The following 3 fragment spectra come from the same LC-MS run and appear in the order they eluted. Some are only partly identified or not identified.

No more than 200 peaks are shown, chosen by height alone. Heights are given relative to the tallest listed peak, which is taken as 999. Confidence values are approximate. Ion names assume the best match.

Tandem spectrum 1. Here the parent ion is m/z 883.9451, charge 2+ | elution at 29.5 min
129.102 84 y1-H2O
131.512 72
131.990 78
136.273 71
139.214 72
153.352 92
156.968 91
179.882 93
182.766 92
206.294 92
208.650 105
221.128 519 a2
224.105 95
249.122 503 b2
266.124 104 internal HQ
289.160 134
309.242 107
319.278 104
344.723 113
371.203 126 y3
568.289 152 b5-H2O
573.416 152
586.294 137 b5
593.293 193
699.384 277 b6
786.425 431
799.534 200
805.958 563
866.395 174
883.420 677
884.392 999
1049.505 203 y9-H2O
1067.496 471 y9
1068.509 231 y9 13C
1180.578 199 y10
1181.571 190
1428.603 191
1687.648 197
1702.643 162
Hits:
1. TFVTHLATVC[Carbamidomethyl]HQHSK selected as M+1 (very likely, 90%)
Formula: C77H120N24O22S; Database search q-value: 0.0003

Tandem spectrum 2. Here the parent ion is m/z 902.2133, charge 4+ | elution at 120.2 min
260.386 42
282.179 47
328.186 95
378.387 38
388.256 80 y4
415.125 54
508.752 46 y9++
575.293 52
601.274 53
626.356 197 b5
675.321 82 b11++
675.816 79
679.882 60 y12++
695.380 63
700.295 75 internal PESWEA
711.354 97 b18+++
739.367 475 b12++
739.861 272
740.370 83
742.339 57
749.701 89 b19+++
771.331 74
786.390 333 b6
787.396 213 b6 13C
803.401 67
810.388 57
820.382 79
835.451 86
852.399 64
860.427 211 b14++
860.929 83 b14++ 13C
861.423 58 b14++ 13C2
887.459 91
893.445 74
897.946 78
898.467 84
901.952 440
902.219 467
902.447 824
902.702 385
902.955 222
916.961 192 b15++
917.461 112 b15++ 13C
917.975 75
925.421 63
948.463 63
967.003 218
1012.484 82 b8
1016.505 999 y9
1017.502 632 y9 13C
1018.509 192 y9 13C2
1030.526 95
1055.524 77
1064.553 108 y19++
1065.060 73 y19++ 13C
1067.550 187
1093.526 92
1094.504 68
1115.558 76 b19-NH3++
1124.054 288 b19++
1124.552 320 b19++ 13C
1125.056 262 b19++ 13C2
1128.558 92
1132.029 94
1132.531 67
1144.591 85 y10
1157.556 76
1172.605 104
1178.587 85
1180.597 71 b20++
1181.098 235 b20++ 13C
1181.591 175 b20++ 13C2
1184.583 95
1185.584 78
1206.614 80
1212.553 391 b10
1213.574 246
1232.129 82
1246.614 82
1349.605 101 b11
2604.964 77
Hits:
1. RLNELC[Carbamidomethyl]PEAEHKLEIVEADLTKPESWEAAVK selected as M+1 (very likely, 90%)
Formula: C158H254N42O52S; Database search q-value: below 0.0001

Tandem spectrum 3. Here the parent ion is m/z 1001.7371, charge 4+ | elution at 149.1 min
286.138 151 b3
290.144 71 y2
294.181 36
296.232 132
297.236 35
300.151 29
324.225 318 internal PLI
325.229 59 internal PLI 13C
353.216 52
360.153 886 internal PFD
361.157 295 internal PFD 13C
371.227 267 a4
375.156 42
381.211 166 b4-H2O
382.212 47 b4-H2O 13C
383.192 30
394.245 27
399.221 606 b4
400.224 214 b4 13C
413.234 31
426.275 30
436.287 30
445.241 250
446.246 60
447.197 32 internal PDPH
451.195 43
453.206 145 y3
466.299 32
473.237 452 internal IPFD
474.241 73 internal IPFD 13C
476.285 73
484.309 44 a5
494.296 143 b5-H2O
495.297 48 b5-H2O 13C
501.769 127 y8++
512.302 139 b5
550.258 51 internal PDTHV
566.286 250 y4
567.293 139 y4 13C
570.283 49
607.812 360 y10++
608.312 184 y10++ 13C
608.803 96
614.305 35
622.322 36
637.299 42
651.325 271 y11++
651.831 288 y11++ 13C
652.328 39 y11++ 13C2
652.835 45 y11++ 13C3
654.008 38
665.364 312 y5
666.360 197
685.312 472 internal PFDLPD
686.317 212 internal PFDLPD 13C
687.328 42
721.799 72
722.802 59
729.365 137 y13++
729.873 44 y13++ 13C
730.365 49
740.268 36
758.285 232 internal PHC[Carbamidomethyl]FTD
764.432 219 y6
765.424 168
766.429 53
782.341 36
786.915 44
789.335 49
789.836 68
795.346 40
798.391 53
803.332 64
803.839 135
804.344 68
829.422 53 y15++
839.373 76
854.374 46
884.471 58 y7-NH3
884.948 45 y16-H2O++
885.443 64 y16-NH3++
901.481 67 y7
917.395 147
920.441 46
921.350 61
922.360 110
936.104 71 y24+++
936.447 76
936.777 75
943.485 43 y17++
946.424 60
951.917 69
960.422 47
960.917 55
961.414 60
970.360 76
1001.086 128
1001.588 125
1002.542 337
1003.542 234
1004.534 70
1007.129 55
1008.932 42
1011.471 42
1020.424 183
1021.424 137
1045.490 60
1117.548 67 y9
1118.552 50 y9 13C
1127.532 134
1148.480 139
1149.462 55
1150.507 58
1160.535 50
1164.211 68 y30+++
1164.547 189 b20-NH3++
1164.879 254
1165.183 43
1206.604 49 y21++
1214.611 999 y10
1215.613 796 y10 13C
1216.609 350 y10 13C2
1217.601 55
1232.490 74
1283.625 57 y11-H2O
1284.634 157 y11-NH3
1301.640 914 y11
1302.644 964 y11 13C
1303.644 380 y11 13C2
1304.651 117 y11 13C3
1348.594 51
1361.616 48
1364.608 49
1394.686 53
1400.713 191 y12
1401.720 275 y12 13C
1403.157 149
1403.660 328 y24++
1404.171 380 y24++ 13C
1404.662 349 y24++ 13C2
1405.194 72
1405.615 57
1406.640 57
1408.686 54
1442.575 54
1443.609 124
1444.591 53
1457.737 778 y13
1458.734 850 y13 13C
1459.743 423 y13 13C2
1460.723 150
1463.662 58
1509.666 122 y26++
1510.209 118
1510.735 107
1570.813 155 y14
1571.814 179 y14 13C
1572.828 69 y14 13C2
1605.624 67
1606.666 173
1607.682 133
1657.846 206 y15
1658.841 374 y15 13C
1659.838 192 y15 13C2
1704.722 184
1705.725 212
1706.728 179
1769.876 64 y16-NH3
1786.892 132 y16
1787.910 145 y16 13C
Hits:
1. STPLIPFDLPDPHC[Carbamidomethyl]FTDYVQ[Deamidated]SLGVSPDTHVVLYDR selected as M+2 (likely, 70%)
2. STPLIPFDLPDPHC[Carbamidomethyl]FTDYVQSLGVSPDTHVVLYDR selected as M+3 (long shot, 20%)

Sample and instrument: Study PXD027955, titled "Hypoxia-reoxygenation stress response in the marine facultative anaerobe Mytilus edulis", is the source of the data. Organism: Mytilus edulis. The sample: material: digestive gland mitochondria; extract: phosphoprotein enrichment; treatment: hypoxia-reoxygenation (10 min anoxia, 15 min reoxygenation). The protein sample was treated with trypsin for digestion. Instrument = Q Exactive.